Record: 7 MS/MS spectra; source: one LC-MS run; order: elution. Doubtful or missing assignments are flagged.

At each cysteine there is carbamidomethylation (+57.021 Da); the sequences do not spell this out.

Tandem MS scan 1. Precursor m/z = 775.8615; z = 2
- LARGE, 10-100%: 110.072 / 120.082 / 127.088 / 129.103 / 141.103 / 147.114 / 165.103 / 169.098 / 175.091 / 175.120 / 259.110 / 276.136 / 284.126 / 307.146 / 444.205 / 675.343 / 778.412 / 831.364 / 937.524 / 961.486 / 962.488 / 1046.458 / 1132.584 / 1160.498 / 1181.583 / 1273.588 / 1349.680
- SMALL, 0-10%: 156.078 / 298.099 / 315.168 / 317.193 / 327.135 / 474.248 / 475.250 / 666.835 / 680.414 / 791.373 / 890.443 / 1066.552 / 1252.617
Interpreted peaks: imm(F) = 120.082; b2 = 276.136; y1-18 = 129.103; y3 = 444.205; y2 = 307.146; y9 = 1160.498; b2-17 = 259.110; y10 = 1273.588; y8 = 1046.458; imm(H) = 110.072; y1 = 147.114; y6 = 831.364; internal-HC = 298.099; internal-INS = 315.168
Assignment: FQINSQNCIHCK selected as M+2 (99%)
Protein's organism: Candida albicans | Stretches of unproven order: F1-Q2, S5-Q6, N7-I9

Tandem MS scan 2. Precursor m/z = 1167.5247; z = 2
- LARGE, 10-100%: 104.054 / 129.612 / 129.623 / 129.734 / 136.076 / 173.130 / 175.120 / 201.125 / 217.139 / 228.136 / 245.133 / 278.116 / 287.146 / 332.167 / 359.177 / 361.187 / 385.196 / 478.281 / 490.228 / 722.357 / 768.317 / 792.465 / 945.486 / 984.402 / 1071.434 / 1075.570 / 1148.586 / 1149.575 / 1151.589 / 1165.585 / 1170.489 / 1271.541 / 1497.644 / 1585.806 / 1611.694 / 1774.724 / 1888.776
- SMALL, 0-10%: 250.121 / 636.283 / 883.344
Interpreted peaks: y13 = 1497.644; b2 = 201.125; b3 = 332.167; y1 = 175.120; y9 = 1071.434; y6 = 768.317; y14 = 1611.694; y4 = 490.228; a2 = 173.130; imm(Y) = 136.076; internal-MI-28 = 217.139; internal-MIN = 359.177; y10 = 1170.489; y15 = 1774.724; y11 = 1271.541; internal-IN = 228.136; internal-NY = 278.116; y16 = 1888.776; b6 = 722.357; imm(M) = 104.054; y3 = 361.187; y8 = 984.402; internal-MI = 245.133; internal-NY-28 = 250.121; y11^2 = 636.283; y7 = 883.344
Assignment: TVMINYNPETVSTDYDEADR selected as M+1 (99%)
Protein's organism: Candida albicans | Stretches of unproven order: T1-V2, P8-E9, Y15-D16, A18-D19

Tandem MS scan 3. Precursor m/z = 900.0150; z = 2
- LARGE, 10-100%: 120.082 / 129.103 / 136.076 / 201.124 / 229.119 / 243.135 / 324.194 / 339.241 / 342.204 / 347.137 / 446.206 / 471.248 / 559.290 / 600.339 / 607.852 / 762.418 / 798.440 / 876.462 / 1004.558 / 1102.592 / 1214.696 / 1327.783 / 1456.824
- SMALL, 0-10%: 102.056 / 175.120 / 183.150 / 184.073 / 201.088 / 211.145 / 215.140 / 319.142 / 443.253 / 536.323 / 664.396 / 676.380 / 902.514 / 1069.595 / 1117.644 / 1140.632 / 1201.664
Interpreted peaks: y10 = 1214.696; b2 = 229.119; b4 = 471.248; internal-IE = 243.135; a2 = 201.124; b3 = 342.204; y6 = 762.418; y7 = 876.462; b3-18 = 324.194; y10^2 = 607.852; imm(F) = 120.082; y11 = 1327.783; y8 = 1004.558; internal-PLK = 339.241; y12 = 1456.824; y11^2 = 664.396; y1 = 175.120; y4 = 536.323; internal-LP = 211.145; internal-LP-28 = 183.150; a1 = 102.056; a4 = 443.253; internal-IE-28 = 215.140; y9 = 1117.644
Assignment: EVIELPLKNPELFTR selected as M+1 (99%)
Protein's organism: Candida albicans | Stretches of unproven order: E1-V2, P10-E11, L12-T14

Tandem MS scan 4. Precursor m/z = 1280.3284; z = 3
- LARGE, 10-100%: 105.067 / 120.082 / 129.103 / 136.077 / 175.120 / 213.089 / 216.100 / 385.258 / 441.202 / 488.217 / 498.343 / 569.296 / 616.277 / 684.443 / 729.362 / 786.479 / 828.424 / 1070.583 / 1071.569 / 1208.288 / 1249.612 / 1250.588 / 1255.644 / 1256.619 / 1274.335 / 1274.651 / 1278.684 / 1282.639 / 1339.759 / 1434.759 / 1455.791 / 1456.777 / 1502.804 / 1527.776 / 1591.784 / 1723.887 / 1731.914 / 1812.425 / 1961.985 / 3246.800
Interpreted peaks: y3 = 385.258; b2 = 216.100; internal-PDLD = 441.202; y13 = 1502.804; y6 = 684.443; y1 = 175.120; y22-18^2 = 1282.639; y12 = 1339.759; imm(Y) = 136.077; b11 = 1255.644; y4 = 498.343; b21^2 = 1249.612; internal-PDLDK = 569.296
Assignment: SQPDLDKWTAIDKEHINDDIYTQANQISVIPLR selected as M+2 (50%) / SQPDLDKWTAIDKEHIN[Deamidated]DDIYTQANQISVIPLR selected as M+1 (25%) / SQPDLDKWTAIDKEHINDDIYTQAN[Deamidated]QISVIPLR selected as M+1 (5%) / something unlisted (20%)
The extra dalton could be deamidation or an isotope peak.
Protein's organism: Candida albicans

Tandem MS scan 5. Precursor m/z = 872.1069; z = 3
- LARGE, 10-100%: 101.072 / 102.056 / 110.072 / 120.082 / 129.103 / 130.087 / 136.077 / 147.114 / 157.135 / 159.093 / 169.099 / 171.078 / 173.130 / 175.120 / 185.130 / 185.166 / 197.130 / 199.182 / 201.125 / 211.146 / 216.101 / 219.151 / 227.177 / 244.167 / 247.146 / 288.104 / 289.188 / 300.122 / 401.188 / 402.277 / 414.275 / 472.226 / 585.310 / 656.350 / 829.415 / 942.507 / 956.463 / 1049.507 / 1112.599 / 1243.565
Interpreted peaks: imm(F) = 120.082; y1-18 = 129.103; y1 = 147.114; b4 = 414.275; y2-17 = 201.125; imm(E) = 102.056; imm(Q) = 101.072; y7 = 829.415; y1-17 = 130.087; b2-17 = 211.146; y8 = 942.507; y10 = 1112.599
Assignment: KVSVEEGQSLADEEGLLFFETSAK selected as M+1 (60%) / something unlisted (40%)

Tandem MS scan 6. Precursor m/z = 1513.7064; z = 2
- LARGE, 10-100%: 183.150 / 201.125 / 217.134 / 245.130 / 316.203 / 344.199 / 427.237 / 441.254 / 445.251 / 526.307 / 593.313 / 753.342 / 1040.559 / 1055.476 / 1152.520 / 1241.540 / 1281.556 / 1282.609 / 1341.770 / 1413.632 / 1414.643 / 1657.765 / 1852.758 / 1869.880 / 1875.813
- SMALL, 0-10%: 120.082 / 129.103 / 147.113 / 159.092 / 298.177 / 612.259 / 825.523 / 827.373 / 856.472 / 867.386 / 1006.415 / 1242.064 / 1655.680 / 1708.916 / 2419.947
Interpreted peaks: y9 = 1152.520; internal-VPF = 344.199; y4 = 593.313; y10 = 1281.556; b4-18 = 427.237; y5 = 753.342; b4 = 445.251; b5-18 = 526.307; internal-PFVP = 441.254; y8 = 1055.476; y21^2 = 1241.540; b2 = 201.125; imm(F) = 120.082; y1-18 = 129.103; y6 = 867.386; y1 = 147.113; imm(W) = 159.092; b3 = 298.177
Assignment: TVPFVPISGWNGDNM[Oxidation]IEPSTNCPWYK selected as M+1 (80%) / TVPFVPISGWN[Deamidated]GDNM[Oxidation]IEPSTNCPWYK (10%) / something unlisted (10%)
The extra dalton could be deamidation or an isotope peak.
Protein's organism: Candida albicans

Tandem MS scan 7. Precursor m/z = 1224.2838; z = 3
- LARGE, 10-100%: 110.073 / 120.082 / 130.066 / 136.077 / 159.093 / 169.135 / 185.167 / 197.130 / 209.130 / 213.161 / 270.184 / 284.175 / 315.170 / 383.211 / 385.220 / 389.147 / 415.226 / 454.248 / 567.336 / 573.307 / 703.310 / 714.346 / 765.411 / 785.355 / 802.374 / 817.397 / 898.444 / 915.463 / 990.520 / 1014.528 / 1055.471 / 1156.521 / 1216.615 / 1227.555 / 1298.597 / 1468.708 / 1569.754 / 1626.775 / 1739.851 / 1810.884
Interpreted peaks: imm(W) = 159.093; y9 = 1055.471; y16 = 1626.775; y12 = 1298.597; y11 = 1227.555; y10 = 1156.521; b2 = 213.161; internal-PVWA = 454.248; a2 = 185.167; b7 = 802.374; y14 = 1468.708; b8 = 915.463; imm(Y) = 136.077; y6 = 714.346; internal-PVW = 383.211; b9 = 1014.528; y17 = 1739.851; internal-PV = 197.130; internal-PV-28 = 169.135; internal-PVWAI = 567.336; y2 = 284.175; y18 = 1810.884; internal-SDW = 389.147; b4 = 415.226; imm(H) = 110.073; b7-17 = 785.355; y3 = 385.220; y15 = 1569.754; b8-17 = 898.444; internal-SNI = 315.170; internal-VVA = 270.184
Assignment: IVSDWSNIVVAYEPVWAIGTGLAATPEDAEETHK selected as M+2 (99%)
Protein's organism: Candida albicans | Stretches of unproven order: I1-V2, S3-D4, W5-N7, V10-W16, G21-L22, P26-D28, A29-E31, H33-K34

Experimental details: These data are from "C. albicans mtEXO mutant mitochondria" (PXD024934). Species of origin: Candida albicans. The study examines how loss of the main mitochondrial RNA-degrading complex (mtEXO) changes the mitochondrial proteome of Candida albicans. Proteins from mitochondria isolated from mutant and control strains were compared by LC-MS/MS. Protease: trypsin. Instrument = LTQ Orbitrap Elite; fragmentation = HCD.